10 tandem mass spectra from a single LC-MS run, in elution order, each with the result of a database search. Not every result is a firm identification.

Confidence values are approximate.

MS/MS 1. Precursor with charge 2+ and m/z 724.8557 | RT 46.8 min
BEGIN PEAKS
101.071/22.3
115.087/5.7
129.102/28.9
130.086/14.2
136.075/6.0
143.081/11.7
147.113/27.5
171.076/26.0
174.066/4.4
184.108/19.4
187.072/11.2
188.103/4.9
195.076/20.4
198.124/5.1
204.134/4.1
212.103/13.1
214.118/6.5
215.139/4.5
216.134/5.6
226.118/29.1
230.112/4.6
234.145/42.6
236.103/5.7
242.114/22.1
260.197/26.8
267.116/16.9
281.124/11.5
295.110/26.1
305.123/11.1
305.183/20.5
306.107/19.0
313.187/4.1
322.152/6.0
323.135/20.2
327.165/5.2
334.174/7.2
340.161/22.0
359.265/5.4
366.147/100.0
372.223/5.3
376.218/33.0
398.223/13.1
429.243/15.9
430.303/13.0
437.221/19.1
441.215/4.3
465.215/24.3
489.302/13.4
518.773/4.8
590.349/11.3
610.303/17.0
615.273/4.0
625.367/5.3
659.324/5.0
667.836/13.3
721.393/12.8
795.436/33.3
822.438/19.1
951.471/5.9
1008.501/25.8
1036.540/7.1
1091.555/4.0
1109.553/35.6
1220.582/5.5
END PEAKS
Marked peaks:
101.071 → immonium Q
129.102 → y1-18
130.086 → y1-17
147.113 → y1
184.108 → a2
195.076 → b2-17
212.103 → b2
216.134 → y2-18
230.112 → int. TGA
234.145 → y2
305.183 → y3
322.152 → b3-18
323.135 → b3-17
327.165 → int. PQT
340.161 → b3
376.218 → y4
489.302 → y5
590.349 → y6
610.303 → y12-18^2
659.324 → y13-17^2
667.836 → y13^2
951.471 → y9
1008.501 → y10
1109.553 → y11
1220.582 → y12-17
Candidate sequences:
* NPQTGAE(+14.02)M(+15.99)TIAASK	fairly high
Modified residues: methylation on E7 and oxidation on M8
Share of listed intensity explained: 44%
Bond coverage: 11 of 13
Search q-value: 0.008

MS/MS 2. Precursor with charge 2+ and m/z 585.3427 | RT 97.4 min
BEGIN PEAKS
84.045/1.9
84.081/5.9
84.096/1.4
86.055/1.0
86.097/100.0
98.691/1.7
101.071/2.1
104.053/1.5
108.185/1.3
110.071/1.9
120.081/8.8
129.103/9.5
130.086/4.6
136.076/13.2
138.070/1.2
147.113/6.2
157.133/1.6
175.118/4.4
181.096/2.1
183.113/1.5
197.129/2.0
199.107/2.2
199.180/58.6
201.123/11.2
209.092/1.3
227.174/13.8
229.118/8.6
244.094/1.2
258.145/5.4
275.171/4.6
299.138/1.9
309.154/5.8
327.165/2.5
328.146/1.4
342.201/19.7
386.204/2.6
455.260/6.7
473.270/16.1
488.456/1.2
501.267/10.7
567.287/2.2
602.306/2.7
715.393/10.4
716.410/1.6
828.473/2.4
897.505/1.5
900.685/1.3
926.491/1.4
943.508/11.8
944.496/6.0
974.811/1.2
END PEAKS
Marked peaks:
84.045 → immonium Q-17
84.081 → immonium K-17
86.097 → immonium L/I
101.071 → immonium Q
129.103 → y1-18
130.086 → y1-17
147.113 → y1
181.096 → int. PT-18
199.107 → int. PT
199.180 → a2
201.123 → int. ID-28
227.174 → b2
229.118 → int. ID
258.145 → y2-17
275.171 → y2
309.154 → int. PTQ-18
327.165 → int. PTQ
342.201 → b3
455.260 → y4-18
473.270 → y4
602.306 → y5
715.393 → y6
828.473 → y7
926.491 → y8-17
943.508 → y8
Candidate sequences:
* LIDILT(+27.99)PTQK	fairly high
Modified residues: formylation on T6
Share of listed intensity explained: 81%
Bond coverage: 7 of 9
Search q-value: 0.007

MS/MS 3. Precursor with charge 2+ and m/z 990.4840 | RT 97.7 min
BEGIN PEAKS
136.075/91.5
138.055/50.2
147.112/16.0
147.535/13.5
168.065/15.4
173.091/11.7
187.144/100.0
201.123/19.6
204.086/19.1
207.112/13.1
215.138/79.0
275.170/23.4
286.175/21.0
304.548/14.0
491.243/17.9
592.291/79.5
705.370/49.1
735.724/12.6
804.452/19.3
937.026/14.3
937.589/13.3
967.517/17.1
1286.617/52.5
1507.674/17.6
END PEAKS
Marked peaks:
136.075 → immonium Y
147.112 → y1
173.091 → int. AT
187.144 → a2
201.123 → y2-17
215.138 → b2
275.170 → y3
286.175 → b3
491.243 → y5
592.291 → y6
705.370 → y7
804.452 → y8
967.517 → y9
1286.617 → y12
Candidate sequences:
* TLATSGYN(+0.98)GFYVITTDGAK	fairly high
Modified residues: deamidation on N8
Share of listed intensity explained: 77%
Bond coverage: 10 of 18

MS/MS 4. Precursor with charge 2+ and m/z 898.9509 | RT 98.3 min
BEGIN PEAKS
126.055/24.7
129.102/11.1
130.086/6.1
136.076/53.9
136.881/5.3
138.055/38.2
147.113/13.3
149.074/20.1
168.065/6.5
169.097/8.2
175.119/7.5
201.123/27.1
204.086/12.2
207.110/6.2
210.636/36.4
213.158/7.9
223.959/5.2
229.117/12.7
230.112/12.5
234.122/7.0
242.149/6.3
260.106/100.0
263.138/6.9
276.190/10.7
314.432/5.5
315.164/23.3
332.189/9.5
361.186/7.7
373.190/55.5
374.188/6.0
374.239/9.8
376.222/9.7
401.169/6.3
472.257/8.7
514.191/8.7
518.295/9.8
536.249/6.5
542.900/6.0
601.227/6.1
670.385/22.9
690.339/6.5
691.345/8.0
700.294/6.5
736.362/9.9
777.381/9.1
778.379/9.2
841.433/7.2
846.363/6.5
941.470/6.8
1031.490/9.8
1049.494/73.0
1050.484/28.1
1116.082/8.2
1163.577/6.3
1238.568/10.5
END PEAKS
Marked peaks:
129.102 → y1-18
130.086 → y1-17
136.076 → immonium Y
147.113 → y1
213.158 → int. IV
242.149 → int. QI
260.106 → b2
263.138 → int. VY
315.164 → y3-17
332.189 → y3
373.190 → b3
376.222 → int. IVY
401.169 → int. PSES
472.257 → b4
518.295 → y5
736.362 → y7
1031.490 → y10-18
1049.494 → y10
Candidate sequences:
* MQIVYIPSESMSVQGK	high
Modified residues: none
Share of listed intensity explained: 49%
Bond coverage: 8 of 15
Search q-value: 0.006

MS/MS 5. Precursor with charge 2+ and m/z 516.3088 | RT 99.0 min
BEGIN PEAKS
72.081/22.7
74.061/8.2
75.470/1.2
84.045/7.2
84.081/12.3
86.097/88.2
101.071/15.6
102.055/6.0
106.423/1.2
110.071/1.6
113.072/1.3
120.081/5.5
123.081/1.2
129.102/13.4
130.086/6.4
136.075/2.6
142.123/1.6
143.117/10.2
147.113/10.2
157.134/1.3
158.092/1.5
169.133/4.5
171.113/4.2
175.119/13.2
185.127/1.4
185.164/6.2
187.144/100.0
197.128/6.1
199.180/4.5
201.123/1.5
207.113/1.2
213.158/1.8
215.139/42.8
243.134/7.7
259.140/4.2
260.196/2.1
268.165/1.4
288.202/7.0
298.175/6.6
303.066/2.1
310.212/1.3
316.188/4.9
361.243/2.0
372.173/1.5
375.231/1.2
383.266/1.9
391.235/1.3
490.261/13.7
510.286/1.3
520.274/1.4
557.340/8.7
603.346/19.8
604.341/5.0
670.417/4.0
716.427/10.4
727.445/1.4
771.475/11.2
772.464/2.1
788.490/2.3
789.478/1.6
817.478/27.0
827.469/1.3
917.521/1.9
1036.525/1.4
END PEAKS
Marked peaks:
72.081 → immonium V
74.061 → a1
86.097 → immonium L/I
158.092 → y1-17
175.119 → y1
187.144 → a2
197.128 → b2-18
201.123 → int. VT
215.139 → b2
259.140 → y2-17
298.175 → b3-18
316.188 → b3
375.231 → y3
490.261 → y4
603.346 → y5
716.427 → y6
817.478 → y7
Candidate sequences:
* TLTLLS(+27.99)VTR	fairly high
Modified residues: formylation on S6
Share of listed intensity explained: 66%
Bond coverage: 6 of 8
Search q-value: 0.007

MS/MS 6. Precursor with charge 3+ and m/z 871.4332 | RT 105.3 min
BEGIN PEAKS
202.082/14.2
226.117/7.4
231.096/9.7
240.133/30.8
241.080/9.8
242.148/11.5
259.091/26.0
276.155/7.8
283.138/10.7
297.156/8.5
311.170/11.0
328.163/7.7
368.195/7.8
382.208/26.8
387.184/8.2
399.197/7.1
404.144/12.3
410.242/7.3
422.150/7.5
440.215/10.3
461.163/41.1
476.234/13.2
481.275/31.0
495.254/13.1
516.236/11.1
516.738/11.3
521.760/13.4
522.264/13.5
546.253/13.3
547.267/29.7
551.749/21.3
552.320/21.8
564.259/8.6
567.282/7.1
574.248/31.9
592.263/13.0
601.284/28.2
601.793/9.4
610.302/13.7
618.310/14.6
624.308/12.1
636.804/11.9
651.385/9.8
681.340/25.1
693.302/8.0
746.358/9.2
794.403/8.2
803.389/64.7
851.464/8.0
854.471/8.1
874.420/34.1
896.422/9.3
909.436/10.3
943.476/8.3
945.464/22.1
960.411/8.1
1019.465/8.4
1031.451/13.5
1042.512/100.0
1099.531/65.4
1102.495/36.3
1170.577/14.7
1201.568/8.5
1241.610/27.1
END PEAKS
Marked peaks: nothing assigned
Candidate sequences: unknown

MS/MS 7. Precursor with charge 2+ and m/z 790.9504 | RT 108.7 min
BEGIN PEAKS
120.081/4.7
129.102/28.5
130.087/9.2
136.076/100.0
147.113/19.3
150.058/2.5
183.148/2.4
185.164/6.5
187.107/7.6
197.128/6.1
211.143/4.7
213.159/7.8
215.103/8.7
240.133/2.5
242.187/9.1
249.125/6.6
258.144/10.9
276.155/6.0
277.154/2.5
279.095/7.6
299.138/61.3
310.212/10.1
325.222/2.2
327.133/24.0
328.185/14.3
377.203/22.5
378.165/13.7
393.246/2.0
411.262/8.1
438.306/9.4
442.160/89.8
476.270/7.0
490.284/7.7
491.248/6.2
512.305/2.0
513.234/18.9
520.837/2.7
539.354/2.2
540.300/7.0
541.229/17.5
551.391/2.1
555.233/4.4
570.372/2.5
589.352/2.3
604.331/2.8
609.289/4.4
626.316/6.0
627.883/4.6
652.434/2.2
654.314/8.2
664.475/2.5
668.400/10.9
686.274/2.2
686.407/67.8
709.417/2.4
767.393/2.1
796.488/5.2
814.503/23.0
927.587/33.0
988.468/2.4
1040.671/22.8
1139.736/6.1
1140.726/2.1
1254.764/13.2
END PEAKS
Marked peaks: nothing assigned
Candidate sequences: unknown

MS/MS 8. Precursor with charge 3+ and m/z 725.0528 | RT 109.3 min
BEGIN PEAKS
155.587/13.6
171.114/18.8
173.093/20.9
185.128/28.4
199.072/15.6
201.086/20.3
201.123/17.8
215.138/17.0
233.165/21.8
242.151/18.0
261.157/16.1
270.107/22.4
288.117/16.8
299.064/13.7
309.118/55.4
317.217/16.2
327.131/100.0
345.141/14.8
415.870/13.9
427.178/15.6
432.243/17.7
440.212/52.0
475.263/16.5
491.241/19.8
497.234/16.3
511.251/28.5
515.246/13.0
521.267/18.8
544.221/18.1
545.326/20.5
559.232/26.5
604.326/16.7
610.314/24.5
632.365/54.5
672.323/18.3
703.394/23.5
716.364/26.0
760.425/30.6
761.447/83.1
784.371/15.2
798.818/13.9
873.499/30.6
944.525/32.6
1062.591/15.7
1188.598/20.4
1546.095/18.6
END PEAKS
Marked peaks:
171.114 → int. AV
173.093 → int. EA-28
185.128 → int. LA
199.072 → b2-18
201.086 → int. EA
201.123 → int. SL
242.151 → int. QL
317.217 → y3
327.131 → b3-18
345.141 → b3
432.243 → y4
440.212 → b4-18
511.251 → b5-18
545.326 → y5
610.314 → b6-18
632.365 → y6
716.364 → y13^2
760.425 → y7
873.499 → y8
944.525 → y9
1188.598 → y11
Candidate sequences:
* ESQLAVIKDDEALQSLDAVK selected as M+1	high
Modified residues: none
Share of listed intensity explained: 53%
Bond coverage: 10 of 19
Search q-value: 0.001

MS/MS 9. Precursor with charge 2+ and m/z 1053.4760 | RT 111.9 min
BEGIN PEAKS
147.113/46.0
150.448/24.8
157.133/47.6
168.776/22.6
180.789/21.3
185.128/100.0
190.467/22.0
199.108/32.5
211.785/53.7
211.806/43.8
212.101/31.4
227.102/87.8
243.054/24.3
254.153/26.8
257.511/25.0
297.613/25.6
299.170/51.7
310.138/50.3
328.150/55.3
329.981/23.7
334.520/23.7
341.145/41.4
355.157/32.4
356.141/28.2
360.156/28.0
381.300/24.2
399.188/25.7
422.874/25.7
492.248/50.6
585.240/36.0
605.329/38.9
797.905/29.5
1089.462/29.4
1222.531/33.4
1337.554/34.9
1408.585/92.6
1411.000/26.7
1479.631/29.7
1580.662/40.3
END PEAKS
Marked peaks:
147.113 → y1
157.133 → a2
185.128 → b2
299.170 → b3
310.138 → int. PET-18
328.150 → int. PET
341.145 → int. NPE
360.156 → int. MID
399.188 → int. PETA
492.248 → y4
605.329 → y5
1222.531 → y9
1337.554 → y10
1408.585 → y11
1479.631 → y12
1580.662 → y13
Candidate sequences:
* LANPETAADYC(+57.02)YMIDMVK selected as M+1	high
Modified residues: carbamidomethylation on C11
Share of listed intensity explained: 52%
Bond coverage: 10 of 17
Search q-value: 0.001

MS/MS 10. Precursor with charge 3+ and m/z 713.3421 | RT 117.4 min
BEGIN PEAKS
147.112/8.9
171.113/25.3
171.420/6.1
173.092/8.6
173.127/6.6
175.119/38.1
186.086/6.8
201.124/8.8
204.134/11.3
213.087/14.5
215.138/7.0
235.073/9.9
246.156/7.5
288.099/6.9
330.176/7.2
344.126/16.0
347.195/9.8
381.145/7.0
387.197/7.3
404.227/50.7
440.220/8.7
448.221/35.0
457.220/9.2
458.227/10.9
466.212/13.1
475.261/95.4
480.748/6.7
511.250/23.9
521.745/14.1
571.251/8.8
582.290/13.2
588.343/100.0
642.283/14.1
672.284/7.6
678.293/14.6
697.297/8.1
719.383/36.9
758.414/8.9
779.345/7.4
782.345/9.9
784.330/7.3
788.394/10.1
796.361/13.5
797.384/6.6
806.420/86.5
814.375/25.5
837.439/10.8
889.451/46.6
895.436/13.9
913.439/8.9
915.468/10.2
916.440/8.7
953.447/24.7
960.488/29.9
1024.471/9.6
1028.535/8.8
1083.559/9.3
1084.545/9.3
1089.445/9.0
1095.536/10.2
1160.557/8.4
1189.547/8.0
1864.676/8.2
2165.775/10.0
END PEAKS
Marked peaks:
173.092 → int. TA
173.127 → int. SL-28
175.119 → y1
186.086 → int. NA
201.124 → int. SL
213.087 → int. PD
235.073 → int. M(+15.99)S
246.156 → y2
330.176 → y3-17
344.126 → b3
387.197 → y4-17
404.227 → y4
458.227 → y5-17
475.261 → y5
511.250 → int. PDLNA
571.251 → b5
582.290 → int. PDLNAA
588.343 → y6
642.283 → b6
719.383 → y7
782.345 → b8-18
788.394 → y8-18
806.420 → y8
889.451 → y9-64
895.436 → b9-18
913.439 → b9
953.447 → y9
960.488 → y10-64
1024.471 → b10-18
1095.536 → y11
Candidate sequences:
* MPDLNAASLEAAM(+15.99)SMIAGTAR selected as M+1	high
Modified residues: oxidation on M13
Share of listed intensity explained: 67%
Bond coverage: 13 of 20
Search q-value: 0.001

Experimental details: Experimental condition: organism: human gut metagenome; material: feces; clinical group: idiopathic REM sleep behaviour disorder. The protease used was trypsin. The instrument in this experiment was Q Exactive HF.